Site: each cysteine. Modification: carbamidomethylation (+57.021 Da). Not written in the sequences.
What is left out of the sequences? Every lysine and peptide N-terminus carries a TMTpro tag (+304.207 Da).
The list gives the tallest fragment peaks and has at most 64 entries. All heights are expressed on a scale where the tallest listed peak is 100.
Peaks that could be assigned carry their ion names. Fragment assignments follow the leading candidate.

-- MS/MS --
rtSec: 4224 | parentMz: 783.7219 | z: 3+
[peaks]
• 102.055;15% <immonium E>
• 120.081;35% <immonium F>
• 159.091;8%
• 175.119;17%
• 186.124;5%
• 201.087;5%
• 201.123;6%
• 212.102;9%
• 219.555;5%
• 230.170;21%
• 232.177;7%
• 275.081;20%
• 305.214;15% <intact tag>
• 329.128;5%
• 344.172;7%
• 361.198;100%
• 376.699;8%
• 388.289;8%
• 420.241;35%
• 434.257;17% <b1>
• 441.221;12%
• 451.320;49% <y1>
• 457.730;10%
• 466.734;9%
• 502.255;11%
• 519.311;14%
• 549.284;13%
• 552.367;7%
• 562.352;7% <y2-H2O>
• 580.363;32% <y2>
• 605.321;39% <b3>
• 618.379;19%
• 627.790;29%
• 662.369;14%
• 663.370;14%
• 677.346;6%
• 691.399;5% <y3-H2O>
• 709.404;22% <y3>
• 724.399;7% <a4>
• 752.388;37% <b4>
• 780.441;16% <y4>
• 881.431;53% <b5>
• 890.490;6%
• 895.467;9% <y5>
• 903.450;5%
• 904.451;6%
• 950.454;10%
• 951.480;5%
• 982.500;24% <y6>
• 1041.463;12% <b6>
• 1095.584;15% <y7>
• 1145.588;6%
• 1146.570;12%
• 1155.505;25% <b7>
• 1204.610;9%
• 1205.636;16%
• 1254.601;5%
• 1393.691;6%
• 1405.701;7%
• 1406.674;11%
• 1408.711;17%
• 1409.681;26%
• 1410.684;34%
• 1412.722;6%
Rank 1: EGNFECNVLSDAEEK - 99%
Formula: C87[13C]14H159N21[15N]4O36S | Monoisotopic mass: 2348.1451 Da | Cleavages seen: 13 of 14 | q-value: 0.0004

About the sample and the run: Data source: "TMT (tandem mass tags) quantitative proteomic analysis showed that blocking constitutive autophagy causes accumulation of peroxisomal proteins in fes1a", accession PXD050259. Organism: Arabidopsis thaliana. Sample conditions: material: seedlings; medium: MS solid medium. The peptides come from proteins digested with trypsin. The peptide ions were fragmented by HCD; the mass spectrometer was Q Exactive HF.